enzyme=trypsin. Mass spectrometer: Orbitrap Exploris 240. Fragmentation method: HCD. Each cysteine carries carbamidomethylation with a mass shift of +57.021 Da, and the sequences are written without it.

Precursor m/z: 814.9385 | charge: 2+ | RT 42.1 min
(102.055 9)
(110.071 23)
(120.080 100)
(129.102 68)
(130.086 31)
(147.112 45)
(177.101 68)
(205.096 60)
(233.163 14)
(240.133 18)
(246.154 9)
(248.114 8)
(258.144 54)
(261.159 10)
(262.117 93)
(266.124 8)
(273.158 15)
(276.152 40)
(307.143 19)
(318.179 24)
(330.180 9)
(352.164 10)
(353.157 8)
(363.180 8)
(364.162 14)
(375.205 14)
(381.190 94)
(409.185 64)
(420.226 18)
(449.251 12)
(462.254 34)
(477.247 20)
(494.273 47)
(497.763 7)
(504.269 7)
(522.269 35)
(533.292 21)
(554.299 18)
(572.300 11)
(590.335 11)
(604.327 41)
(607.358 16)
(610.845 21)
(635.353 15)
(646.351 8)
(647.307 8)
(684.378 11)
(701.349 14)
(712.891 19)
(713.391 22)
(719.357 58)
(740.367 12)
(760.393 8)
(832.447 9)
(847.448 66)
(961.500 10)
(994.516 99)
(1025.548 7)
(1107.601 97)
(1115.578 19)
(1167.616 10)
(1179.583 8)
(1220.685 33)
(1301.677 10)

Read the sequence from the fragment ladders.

At charge 2+, a precursor m/z of 814.9385 gives a neutral mass of 1627.862 Da.

In the y series, reading runs from the C-terminus and begins at water plus a proton (19.018):
y1 147.112: +128.094 = K
y2 276.152: +129.040 = E
y4 462.254: +186.102 = a mass that would fit S + V
y5 533.292: +71.038 = A
y6 604.327: +71.035 = A
y7 719.357: +115.030 = D
y8 847.448: +128.091 = K
y9 994.516: +147.068 = F
y10 1107.601: +113.085 = L/I
y11 1220.685: +113.084 = L/I
From the final y ion to the whole peptide (MH+): 408.18 = residues left unassigned

b series, read from the N-terminus, starting from a proton (1.007):
b2 205.096: +204.089 = a mass that would fit F + G
b3 262.117: +57.021 = G
b4 409.185: +147.068 = F
b5 522.269: +113.084 = L/I
b6 635.353: +113.084 = L/I
b(n) 1025.548: +390.195 = residues left unassigned
b(n) 1167.616: +142.068 = tentatively A + A

From these steps alone: (204.089 Da)GFLLFKDAA(186.102 Da)EK. Each L may be isoleucine.

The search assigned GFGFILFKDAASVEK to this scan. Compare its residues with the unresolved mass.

- GF: calculated 204.090, observed 204.089
- SV: calculated 186.100, observed 186.102
Calculated mass 1627.861 Da; observed 1627.862 Da.

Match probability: 99%
Labelled peaks: imm(E) (102.06); imm(F) (120.08); y1-18 (129.10); y1-17 (130.09); y1 (147.11); a2 (177.10); b2 (205.10); int FI-28 (233.16); y2-18 (258.14); int FI (261.16); b3 (262.12); y2 (276.15); int GFI (318.18); int FGF (352.16); a4 (381.19); b4 (409.19); y4 (462.25); a5 (494.27); y9(2+) (497.76); b5 (522.27); y5 (533.29); y10(2+) (554.30); y6 (604.33); a6 (607.36); y11(2+) (610.85); b6 (635.35); y12(2+) (684.38); y7-18 (701.35); y13(2+) (712.89); y13(2+) M+1 (713.39); y7 (719.36); y8 (847.45); y9 (994.52); b9 (1025.55); y10 (1107.60); b11 (1167.62); y11 (1220.69)